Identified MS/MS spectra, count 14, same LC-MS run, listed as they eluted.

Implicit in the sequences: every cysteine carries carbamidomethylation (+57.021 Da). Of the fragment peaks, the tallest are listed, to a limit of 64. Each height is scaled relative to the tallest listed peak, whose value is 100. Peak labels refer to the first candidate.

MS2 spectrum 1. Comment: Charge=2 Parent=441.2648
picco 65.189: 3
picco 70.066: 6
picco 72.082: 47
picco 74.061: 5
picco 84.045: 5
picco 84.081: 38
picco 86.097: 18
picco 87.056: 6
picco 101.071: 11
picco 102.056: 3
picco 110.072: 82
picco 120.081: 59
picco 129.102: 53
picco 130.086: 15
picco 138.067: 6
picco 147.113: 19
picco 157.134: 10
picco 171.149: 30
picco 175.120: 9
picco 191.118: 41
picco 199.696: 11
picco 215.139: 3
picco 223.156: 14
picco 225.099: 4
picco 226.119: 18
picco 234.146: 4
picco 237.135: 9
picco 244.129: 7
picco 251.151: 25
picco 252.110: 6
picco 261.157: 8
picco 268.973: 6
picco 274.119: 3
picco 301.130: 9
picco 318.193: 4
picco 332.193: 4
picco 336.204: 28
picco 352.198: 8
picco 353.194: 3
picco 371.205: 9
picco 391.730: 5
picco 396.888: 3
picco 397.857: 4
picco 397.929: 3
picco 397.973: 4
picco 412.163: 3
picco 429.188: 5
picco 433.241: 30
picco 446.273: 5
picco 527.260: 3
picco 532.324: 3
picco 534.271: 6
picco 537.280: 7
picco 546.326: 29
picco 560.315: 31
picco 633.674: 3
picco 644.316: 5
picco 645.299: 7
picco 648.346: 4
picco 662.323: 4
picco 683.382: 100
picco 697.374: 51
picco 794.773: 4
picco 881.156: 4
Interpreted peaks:
  147.113 y1
  261.157 y2
  332.193 y3
  433.241 y4
  546.326 y5
  683.382 y6
  391.730 y7^2
  336.204 b3
  129.102 y1-H2O
  130.086 y1-NH3
  244.129 y2-NH3
  318.193 b3-H2O
  532.324 b5-H2O
  171.149 a2
  215.139 int LT
  223.156 int HL-CO
  237.135 int VH
  251.151 int HL
  352.198 int HLT
  72.082 immonium V
  74.061 immonium T
  84.081 immonium K-NH3
  86.097 immonium L/I
  87.056 immonium N
  110.072 immonium H
Peptide: VVHLTANK
Match probability: 99%
Calculated monoisotopic mass: 880.5131 Da; Precursor error: +2.3 ppm

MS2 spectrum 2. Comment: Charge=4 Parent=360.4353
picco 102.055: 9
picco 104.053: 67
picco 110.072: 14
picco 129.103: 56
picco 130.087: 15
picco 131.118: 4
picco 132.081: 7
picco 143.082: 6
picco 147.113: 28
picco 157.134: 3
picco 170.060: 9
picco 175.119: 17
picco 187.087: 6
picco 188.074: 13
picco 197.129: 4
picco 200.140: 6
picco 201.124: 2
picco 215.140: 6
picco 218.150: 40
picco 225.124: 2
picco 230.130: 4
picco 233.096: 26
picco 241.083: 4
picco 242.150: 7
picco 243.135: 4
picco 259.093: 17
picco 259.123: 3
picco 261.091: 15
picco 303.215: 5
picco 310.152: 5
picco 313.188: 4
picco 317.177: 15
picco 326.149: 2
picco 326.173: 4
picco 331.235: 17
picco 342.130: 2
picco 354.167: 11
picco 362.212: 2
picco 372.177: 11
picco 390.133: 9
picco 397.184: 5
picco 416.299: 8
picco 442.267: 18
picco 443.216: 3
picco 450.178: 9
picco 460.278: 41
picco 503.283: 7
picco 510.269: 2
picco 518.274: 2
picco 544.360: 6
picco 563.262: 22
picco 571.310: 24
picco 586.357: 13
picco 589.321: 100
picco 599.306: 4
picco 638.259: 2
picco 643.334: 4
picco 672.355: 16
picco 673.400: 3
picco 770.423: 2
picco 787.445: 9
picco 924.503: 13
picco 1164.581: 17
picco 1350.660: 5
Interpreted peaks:
  175.119 y1
  303.215 y2
  416.299 y3
  544.360 y4
  673.400 y5
  787.445 y6
  924.503 y7
  200.140 y3-NH3^2
  770.423 y6-NH3
  518.274 y8-H2O^2
  1164.581 y9-NH3
  1350.660 y10-NH3
  230.130 a2
  102.055 immonium E
  110.072 immonium H
Peptide: AWQEHNEQLKR
Match probability: 90%
Calculated monoisotopic mass: 1437.7113 Da; Precursor error: +0.5 ppm

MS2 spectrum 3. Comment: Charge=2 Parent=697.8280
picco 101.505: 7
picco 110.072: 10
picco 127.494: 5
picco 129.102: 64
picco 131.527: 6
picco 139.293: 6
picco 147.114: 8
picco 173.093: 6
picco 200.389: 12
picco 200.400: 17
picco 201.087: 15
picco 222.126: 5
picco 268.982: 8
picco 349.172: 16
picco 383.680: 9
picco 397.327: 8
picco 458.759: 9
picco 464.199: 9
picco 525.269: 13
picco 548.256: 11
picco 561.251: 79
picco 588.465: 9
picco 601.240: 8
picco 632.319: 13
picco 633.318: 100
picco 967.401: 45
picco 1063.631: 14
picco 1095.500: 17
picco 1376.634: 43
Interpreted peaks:
  147.114 y1
  349.172 y3
  464.199 y4
  561.251 y5
  967.401 y8
  1095.500 y9
  548.256 y9^2
  201.087 b2
  129.102 y1-H2O
  525.269 b5-H2O
  173.093 a2
Peptide: EAVKDYQPDSDK
Match probability: 99%
Calculated monoisotopic mass: 1393.6361 Da; Precursor error: +3.8 ppm

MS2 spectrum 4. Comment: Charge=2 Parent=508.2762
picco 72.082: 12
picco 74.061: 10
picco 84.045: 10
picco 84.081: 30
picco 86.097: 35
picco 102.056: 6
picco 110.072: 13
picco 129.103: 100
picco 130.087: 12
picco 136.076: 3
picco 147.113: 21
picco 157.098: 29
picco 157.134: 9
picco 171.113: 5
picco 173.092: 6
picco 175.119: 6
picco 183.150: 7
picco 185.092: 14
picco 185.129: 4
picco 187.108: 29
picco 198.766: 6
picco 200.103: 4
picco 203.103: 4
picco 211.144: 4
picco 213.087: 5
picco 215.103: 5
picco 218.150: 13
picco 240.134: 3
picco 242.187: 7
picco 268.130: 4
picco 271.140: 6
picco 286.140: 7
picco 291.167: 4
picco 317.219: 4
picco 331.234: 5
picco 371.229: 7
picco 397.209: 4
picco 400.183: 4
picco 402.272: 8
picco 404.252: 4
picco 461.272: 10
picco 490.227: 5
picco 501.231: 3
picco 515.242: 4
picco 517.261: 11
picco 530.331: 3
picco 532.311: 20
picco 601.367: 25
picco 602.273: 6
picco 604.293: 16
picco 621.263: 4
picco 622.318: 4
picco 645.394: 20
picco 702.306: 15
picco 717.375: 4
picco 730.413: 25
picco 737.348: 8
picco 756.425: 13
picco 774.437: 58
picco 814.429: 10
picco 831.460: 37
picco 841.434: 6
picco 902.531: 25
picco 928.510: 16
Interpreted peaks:
  147.113 y1
  218.150 y2
  331.234 y3
  402.272 y4
  530.331 y5
  601.367 y6
  730.413 y7
  831.460 y8
  928.510 y9
  185.092 b2
  286.140 b3
  129.103 y1-H2O
  130.087 y1-NH3
  814.429 y8-NH3
  268.130 b3-H2O
  157.098 a2
  271.140 int AQA
  400.183 int EAQA
  74.061 immonium T
  84.045 immonium E-H2O
  84.081 immonium K-NH3
  86.097 immonium L/I
  102.056 immonium E
Peptide: SPTEAQALAK
Match probability: 99%
Calculated monoisotopic mass: 1014.5346 Da; Precursor error: +3.2 ppm
Apparently also in the isolation window: LKEIAGSGIK (2+), giving b2 242.187, y3 317.219, b3 371.229, y4 404.252, y5 461.272, y6 532.311, y7 645.394, b8 756.425, y8 774.437, y9 902.531

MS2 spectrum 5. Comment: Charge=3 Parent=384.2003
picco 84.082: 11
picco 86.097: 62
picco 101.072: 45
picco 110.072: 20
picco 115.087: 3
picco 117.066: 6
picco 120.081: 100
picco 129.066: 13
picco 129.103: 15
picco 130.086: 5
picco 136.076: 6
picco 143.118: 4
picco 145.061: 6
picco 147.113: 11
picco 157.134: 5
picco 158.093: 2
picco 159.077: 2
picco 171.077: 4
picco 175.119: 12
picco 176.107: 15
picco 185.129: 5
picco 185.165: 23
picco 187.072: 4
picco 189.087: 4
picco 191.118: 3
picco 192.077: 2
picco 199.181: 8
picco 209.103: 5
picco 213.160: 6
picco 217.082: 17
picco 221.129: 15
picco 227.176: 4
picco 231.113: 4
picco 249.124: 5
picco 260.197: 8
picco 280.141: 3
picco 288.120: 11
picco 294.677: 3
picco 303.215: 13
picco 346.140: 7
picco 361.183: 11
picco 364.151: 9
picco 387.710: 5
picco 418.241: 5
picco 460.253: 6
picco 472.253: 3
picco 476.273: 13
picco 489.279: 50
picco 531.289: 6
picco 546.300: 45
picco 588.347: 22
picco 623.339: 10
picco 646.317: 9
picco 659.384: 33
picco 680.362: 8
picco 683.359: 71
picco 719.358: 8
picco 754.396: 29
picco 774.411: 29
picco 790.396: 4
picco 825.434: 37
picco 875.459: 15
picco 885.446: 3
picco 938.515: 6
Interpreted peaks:
  147.113 y1
  303.215 y2
  418.241 y3
  489.279 y4
  588.347 y5
  294.677 y5^2
  659.384 y6
  774.411 y7
  387.710 y7^2
  875.459 y8
  129.066 b2
  129.103 y1-H2O
  130.086 y1-NH3
  472.253 y4-NH3
  101.072 a2
  288.120 int TDA
  346.140 int FTD-H2O
  364.151 int FTD
  84.082 immonium K-NH3
  120.081 immonium F
Peptide: GAFTDAVADRK
Match probability: 99%
Calculated monoisotopic mass: 1149.5778 Da; Precursor error: +1.1 ppm
Apparently also in the isolation window: VLIAAHGNSLR (3+), giving y1 175.119, b2 213.160, y5 546.300, y6 683.359, y7 754.396, y8 825.434, y9 938.515

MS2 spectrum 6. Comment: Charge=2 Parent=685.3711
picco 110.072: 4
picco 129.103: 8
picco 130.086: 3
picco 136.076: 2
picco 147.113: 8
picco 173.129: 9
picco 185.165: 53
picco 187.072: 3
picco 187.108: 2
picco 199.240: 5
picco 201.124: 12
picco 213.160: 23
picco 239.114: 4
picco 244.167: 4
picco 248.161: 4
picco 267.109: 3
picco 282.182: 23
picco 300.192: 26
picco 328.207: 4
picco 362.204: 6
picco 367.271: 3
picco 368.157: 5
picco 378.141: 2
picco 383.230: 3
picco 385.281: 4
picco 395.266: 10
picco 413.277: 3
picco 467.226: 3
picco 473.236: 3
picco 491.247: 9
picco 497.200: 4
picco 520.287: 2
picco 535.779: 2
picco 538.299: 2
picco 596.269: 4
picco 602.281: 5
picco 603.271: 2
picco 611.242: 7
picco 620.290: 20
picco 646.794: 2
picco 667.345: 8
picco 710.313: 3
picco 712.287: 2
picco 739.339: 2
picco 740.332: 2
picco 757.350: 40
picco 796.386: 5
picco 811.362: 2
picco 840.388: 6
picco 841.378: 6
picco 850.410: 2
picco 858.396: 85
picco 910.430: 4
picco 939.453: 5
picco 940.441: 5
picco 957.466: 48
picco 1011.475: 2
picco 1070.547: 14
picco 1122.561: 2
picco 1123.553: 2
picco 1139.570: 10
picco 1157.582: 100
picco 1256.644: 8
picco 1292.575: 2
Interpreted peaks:
  147.113 y1
  248.161 y2
  362.204 y3
  491.247 y4
  620.290 y5
  757.350 y6
  858.396 y7
  957.466 y8
  1070.547 y9
  535.779 y9^2
  1157.582 y10
  1256.644 y11
  213.160 b2
  300.192 b3
  413.277 b4
  129.103 y1-H2O
  130.086 y1-NH3
  473.236 y4-H2O
  602.281 y5-H2O
  739.339 y6-H2O
  840.388 y7-H2O
  841.378 y7-NH3
  939.453 y8-H2O
  940.441 y8-NH3
  1139.570 y10-H2O
  282.182 b3-H2O
  395.266 b4-H2O
  185.165 a2
  385.281 a4
  173.129 int SL-CO
  187.108 int VS
  201.124 int SL
  239.114 int TH
  267.109 int HE
  368.157 int THE
  467.226 int VTHE
  497.200 int THEE
  110.072 immonium H
Peptide: LVSLVTHEENTK
Match probability: 99%
Calculated monoisotopic mass: 1368.7249 Da; Precursor error: +2.0 ppm

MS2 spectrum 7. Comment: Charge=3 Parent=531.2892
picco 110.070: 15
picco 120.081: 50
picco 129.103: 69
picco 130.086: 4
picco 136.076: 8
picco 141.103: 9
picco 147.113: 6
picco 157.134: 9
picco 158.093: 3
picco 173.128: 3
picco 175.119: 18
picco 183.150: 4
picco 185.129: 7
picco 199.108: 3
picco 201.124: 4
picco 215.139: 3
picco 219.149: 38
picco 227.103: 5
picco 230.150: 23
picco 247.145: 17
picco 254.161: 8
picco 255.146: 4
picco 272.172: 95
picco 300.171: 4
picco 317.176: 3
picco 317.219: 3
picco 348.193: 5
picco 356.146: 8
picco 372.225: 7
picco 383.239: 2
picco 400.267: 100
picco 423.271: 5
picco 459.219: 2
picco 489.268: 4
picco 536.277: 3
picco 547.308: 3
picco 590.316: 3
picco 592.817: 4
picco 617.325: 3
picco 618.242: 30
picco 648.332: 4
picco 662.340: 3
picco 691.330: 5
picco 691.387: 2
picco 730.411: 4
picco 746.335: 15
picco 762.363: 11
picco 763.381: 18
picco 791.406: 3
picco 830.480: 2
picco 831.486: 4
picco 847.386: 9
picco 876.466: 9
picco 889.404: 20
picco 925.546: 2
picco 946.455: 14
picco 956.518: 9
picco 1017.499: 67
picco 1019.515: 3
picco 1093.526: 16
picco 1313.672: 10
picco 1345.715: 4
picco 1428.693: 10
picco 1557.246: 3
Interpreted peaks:
  147.113 y1
  400.267 y3
  791.406 y6
  1017.499 y8
  1345.715 y11
  247.145 b2
  129.103 y1-H2O
  130.086 y1-NH3
  383.239 y3-NH3
  219.149 a2
  348.193 int FVT
  356.146 int PEE
  618.242 int PEEFD
  120.081 immonium F
Peptide: VFVTKPEEFDPRK
Match probability: 90%
Calculated monoisotopic mass: 1590.8406 Da; Precursor error: +3.2 ppm

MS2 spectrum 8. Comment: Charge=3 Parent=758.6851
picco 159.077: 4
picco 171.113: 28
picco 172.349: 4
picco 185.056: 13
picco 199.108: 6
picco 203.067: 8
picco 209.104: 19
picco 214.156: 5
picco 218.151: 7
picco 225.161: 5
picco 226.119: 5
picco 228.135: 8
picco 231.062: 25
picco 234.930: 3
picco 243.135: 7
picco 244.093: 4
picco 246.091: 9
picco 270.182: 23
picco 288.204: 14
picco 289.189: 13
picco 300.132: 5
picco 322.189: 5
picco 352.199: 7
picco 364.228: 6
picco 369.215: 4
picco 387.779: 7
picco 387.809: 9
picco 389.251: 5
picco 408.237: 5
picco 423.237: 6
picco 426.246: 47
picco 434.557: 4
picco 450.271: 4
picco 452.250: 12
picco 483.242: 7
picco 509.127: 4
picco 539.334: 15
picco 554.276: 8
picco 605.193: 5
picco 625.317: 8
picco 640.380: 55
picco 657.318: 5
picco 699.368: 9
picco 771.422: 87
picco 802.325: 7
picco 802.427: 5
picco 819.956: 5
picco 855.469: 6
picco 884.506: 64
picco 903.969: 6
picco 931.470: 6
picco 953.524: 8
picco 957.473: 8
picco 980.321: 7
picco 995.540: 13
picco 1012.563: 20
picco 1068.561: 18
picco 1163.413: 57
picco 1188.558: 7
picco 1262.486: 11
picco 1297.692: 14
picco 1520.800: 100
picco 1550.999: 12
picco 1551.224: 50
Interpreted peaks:
  218.151 y2
  289.189 y3
  426.246 y4
  539.334 y5
  640.380 y6
  771.422 y7
  884.506 y8
  1012.563 y9
  1297.692 y12
  231.062 b2
  605.193 b5
  1163.413 b10
  1262.486 b11
  408.237 y4-H2O
  995.540 y9-NH3
  203.067 a2
  209.104 int HA
  228.135 int VQ
  244.093 int NE
  246.091 int MN
  322.189 int IHA
  352.199 int TIH
  423.237 int TIHA
  483.242 int MTIH
Peptide: DDMNEEDKGEVQIMTIHAAK
Match probability: 99%
Calculated monoisotopic mass: 2273.0304 Da; Precursor error: +1.4 ppm

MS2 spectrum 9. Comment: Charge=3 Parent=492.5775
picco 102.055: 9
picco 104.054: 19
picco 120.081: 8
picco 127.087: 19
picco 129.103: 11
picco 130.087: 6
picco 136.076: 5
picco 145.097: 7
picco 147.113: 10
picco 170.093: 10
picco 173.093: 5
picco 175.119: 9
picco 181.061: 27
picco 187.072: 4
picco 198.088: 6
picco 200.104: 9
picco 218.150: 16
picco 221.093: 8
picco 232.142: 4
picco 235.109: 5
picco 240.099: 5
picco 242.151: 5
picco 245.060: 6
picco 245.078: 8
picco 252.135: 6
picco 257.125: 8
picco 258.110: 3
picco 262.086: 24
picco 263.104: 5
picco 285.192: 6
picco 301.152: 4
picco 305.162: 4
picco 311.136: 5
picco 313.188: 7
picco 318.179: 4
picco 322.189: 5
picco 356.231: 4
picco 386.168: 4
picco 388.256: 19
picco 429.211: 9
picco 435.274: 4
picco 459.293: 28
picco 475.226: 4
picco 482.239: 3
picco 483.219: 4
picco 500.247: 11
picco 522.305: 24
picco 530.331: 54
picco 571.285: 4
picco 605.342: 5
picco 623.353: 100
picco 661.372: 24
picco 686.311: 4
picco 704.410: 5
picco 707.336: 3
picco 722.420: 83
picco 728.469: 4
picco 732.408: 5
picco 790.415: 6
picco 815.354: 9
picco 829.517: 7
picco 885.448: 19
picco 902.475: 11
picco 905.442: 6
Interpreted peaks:
  147.113 y1
  218.150 y2
  388.256 y4
  459.293 y5
  530.331 y6
  661.372 y7
  790.415 y8
  905.442 y9
  173.093 b2
  301.152 b3
  429.211 b4
  500.247 b5
  571.285 b6
  686.311 b7
  815.354 b8
  129.103 y1-H2O
  130.087 y1-NH3
  482.239 b5-H2O
  483.219 b5-NH3
  145.097 a2
  200.104 int AAG
  242.151 int AGL
  258.110 int AAD
  313.188 int AAGL
  386.168 int QAAD
  102.055 immonium E
  104.054 immonium M
Peptide: TAQQAADEMAAGLAK
Match probability: 99%
Calculated monoisotopic mass: 1474.7086 Da; Precursor error: +1.4 ppm
Apparently also in the isolation window: NM(+15.99)VTSLFR (2+), giving y1 175.119, b2 262.086, y2 322.189, y3 435.274, y4 522.305, y5 623.353, y6 722.420

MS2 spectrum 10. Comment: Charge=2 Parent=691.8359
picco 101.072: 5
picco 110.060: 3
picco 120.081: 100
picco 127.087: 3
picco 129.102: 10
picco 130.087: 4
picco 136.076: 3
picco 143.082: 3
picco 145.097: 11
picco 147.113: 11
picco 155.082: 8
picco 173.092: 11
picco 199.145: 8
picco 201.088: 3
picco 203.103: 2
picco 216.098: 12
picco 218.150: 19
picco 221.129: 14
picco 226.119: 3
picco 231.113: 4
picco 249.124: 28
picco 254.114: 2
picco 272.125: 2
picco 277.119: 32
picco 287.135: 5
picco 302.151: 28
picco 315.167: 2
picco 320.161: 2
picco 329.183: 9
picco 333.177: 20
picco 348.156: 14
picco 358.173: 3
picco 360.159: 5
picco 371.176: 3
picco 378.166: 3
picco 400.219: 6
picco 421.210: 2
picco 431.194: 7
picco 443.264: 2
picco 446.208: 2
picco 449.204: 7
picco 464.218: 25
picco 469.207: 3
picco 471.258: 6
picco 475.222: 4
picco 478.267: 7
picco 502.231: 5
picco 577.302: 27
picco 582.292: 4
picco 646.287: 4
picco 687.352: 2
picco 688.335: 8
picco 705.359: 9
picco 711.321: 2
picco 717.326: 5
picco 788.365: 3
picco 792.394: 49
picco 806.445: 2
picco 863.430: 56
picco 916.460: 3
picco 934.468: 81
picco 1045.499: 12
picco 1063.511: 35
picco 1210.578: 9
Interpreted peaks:
  147.113 y1
  218.150 y2
  333.177 y3
  464.218 y4
  577.302 y5
  705.359 y6
  792.394 y7
  863.430 y8
  934.468 y9
  1063.511 y10
  1210.578 y11
  173.092 b2
  320.161 b3
  449.204 b4
  129.102 y1-H2O
  130.087 y1-NH3
  315.167 y3-H2O
  446.208 y4-H2O
  687.352 y6-H2O
  688.335 y6-NH3
  916.460 y9-H2O
  1045.499 y10-H2O
  155.082 b2-H2O
  302.151 b3-H2O
  431.194 b4-H2O
  502.231 b5-H2O
  788.365 b8-H2O
  145.097 a2
  421.210 a4
  143.082 int AA
  201.088 int EA
  216.098 int SQ
  221.129 int TF-CO
  231.113 int TF-H2O
  249.124 int TF
  254.114 int EAA-H2O
  272.125 int EAA
  277.119 int FE
  287.135 int ASQ
  329.183 int SQL
  348.156 int FEA
  358.173 int AASQ
  360.159 int LMD
  378.166 int TFE
  400.219 int ASQL
  101.072 immonium Q
  120.081 immonium F
Peptide: ATFEAASQLMDAK
Match probability: 99%
Calculated monoisotopic mass: 1381.6548 Da; Precursor error: +1.8 ppm

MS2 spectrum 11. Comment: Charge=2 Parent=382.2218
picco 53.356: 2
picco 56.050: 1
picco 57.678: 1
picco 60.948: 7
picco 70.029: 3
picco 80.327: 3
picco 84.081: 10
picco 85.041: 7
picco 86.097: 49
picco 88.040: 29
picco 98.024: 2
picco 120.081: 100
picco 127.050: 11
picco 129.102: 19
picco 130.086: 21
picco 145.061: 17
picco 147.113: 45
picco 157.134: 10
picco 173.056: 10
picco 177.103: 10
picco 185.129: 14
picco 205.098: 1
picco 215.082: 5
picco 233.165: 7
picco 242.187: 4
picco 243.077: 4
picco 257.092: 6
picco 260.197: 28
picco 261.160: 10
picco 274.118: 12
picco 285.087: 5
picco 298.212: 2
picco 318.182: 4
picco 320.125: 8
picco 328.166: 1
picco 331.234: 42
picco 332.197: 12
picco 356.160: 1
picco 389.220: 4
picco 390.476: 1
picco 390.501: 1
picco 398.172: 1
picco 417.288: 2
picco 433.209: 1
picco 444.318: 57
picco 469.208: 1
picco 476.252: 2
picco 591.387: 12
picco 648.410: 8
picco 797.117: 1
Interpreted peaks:
  147.113 y1
  260.197 y2
  331.234 y3
  444.318 y4
  591.387 y5
  648.410 y6
  173.056 b2
  320.125 b3
  433.209 b4
  129.102 y1-H2O
  130.086 y1-NH3
  242.187 y2-H2O
  88.040 a1
  145.061 a2
  157.134 int LA-CO
  177.103 int GF-CO
  185.129 int LA
  205.098 int GF
  233.165 int FL-CO
  261.160 int FL
  298.212 int LAI
  318.182 int GFL
  332.197 int FLA
  389.220 int GFLA
  84.081 immonium K-NH3
  86.097 immonium L/I
  120.081 immonium F
Peptide: DGFLAIK
Match probability: 99%
Calculated monoisotopic mass: 762.4276 Da; Precursor error: +1.9 ppm

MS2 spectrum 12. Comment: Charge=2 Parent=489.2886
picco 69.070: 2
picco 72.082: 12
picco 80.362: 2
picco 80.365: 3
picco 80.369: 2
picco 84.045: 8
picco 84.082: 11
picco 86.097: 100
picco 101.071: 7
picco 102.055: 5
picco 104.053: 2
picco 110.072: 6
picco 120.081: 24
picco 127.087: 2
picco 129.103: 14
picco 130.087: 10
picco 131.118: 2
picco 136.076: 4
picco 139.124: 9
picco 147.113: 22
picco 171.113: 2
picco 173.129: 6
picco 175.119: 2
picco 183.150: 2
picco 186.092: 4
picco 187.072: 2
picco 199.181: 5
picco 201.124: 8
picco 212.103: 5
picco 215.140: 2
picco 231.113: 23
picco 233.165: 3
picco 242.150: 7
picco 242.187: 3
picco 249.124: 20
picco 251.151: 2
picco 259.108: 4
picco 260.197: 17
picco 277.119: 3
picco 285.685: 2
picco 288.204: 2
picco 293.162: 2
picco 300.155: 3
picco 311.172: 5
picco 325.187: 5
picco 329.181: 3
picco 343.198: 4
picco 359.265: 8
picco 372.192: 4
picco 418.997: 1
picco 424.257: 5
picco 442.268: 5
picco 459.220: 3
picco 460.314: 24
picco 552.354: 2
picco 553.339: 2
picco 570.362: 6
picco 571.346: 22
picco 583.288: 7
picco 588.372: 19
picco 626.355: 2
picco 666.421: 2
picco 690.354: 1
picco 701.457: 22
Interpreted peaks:
  147.113 y1
  260.197 y2
  359.265 y3
  460.314 y4
  588.372 y5
  701.457 y6
  277.119 b2
  129.103 y1-H2O
  130.087 y1-NH3
  242.187 y2-H2O
  570.362 y5-H2O
  571.346 y5-NH3
  285.685 y5-H2O^2
  259.108 b2-H2O
  372.192 b3-H2O
  102.055 a1
  249.124 a2
  173.129 int TV-CO
  201.124 int TV
  242.150 int LQ
  311.172 int QTV-H2O
  325.187 int LQT-H2O
  329.181 int QTV
  343.198 int LQT
  442.268 int LQTV
  72.082 immonium V
  84.045 immonium E-H2O
  84.082 immonium K-NH3
  86.097 immonium L/I
  101.071 immonium Q
  120.081 immonium F
Peptide: EFLQTVLK
Match probability: 99%
Calculated monoisotopic mass: 976.5593 Da; Precursor error: +3.4 ppm

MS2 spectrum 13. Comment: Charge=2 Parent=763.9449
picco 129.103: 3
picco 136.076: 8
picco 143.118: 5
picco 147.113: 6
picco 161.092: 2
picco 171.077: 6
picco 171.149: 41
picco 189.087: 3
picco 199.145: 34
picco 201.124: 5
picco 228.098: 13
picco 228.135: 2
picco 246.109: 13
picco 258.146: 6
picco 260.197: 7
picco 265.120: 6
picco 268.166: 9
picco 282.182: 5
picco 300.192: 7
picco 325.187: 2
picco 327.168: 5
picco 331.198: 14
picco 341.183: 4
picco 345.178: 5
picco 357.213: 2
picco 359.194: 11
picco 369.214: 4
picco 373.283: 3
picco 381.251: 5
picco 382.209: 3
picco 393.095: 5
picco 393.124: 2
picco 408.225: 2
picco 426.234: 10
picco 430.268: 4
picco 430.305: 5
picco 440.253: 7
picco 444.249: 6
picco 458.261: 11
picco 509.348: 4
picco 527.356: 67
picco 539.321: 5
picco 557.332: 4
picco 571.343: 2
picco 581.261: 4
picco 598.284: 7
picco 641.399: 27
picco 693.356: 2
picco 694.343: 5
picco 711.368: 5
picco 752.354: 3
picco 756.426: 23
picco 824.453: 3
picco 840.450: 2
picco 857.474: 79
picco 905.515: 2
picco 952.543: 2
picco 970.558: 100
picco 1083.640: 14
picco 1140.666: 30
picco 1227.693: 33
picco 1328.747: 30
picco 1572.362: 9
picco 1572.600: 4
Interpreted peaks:
  147.113 y1
  260.197 y2
  373.283 y3
  430.305 y4
  527.356 y5
  641.399 y6
  756.426 y7
  857.474 y8
  970.558 y9
  1083.640 y10
  1140.666 y11
  1227.693 y12
  1328.747 y13
  199.145 b2
  300.192 b3
  444.249 b5
  557.332 b6
  129.103 y1-H2O
  840.450 y8-NH3
  952.543 y9-H2O
  282.182 b3-H2O
  369.214 b4-H2O
  426.234 b5-H2O
  539.321 b6-H2O
  171.149 a2
  161.092 int TS-CO
  171.077 int TS-H2O
  189.087 int TS
  201.124 int VT
  228.098 int TSG-H2O
  246.109 int TSG
  258.146 int SGI
  268.166 int PGL
  345.178 int VTSG
  359.194 int TSGI
  381.251 int PGLL
  382.209 int NPGL
Peptide: VVTSGIITDNPGLLK
Match probability: 99%
Calculated monoisotopic mass: 1525.8716 Da; Precursor error: +2.4 ppm

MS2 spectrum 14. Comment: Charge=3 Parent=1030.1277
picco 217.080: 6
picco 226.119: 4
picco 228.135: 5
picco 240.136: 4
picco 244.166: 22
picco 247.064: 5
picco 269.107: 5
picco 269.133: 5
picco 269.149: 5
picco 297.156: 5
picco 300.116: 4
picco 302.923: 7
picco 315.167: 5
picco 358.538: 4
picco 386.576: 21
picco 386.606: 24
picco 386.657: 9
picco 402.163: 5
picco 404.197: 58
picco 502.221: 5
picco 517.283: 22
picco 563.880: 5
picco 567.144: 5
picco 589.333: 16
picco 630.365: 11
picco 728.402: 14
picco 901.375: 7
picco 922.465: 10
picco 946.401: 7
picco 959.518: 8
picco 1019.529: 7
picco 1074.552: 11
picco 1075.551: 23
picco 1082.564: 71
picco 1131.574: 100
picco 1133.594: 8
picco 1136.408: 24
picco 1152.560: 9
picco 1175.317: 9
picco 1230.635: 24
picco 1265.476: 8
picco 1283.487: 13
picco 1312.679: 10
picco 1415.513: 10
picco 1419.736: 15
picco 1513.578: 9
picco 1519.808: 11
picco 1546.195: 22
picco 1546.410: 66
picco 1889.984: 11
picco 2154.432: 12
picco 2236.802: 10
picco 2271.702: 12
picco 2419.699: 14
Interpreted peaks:
  244.166 y2
  404.197 y3
  517.283 y4
  630.365 y5
  959.518 y8
  1074.552 y9
  1131.574 y10
  1230.635 y11
  402.163 b5
  1136.408 b13
  1283.487 b14
  1265.476 b14-H2O
Peptide: ADSGAMGGSGSEEFMVESEVGDDTLILCPK
Match probability: 90%
Calculated monoisotopic mass: 3087.3359 Da; Precursor error: +8.2 ppm

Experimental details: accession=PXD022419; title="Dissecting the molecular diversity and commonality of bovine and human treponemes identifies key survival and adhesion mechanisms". Recorded for this sample: organism: Treponema phagedenis; material: cell pellet. The digesting enzyme was trypsin. Instrument for these spectra: Q Exactive.